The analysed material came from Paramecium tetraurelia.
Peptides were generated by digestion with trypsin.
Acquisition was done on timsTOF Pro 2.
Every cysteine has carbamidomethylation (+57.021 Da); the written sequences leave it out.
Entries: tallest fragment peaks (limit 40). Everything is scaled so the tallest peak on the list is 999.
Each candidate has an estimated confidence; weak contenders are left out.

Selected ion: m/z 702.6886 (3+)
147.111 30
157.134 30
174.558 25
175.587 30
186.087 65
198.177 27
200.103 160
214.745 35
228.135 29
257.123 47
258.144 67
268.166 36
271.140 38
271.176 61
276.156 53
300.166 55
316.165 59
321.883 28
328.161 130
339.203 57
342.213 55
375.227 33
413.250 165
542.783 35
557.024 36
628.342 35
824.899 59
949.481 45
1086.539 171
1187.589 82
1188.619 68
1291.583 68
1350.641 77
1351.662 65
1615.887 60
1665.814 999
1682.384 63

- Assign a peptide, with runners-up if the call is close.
  * AAGAGIPAFYTHTGTDTVVEK - 99%

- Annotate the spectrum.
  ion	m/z
y(15)	1665.814
y(10)	1086.539
b(3)	200.103
b(5)	328.161
y(11)	1187.589
y(12)	1350.641
y(2)-H2O	258.144
GAG internal	186.087
y(15)-NH3²⁺	824.899
PAF internal	316.165
AGIP internal	339.203
a(5)	300.166
y(2)	276.156
AGAG internal	257.123
y(9)	949.481
b(4)	271.140
GIP internal	268.166
y(3)	375.227
y(1)	147.111

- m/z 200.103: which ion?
  The ion b(3) accounts for m/z 200.103: the first 3 residues (AAG), charge 1+.

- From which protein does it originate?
  Succinyl-CoA:3-ketoacid-coenzyme A transferase (GSPATT00034787001, A0C3E1), residues 123 to 143; the same sequence is also encoded elsewhere (other genes: 3).

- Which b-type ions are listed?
  b3, b4 and b5.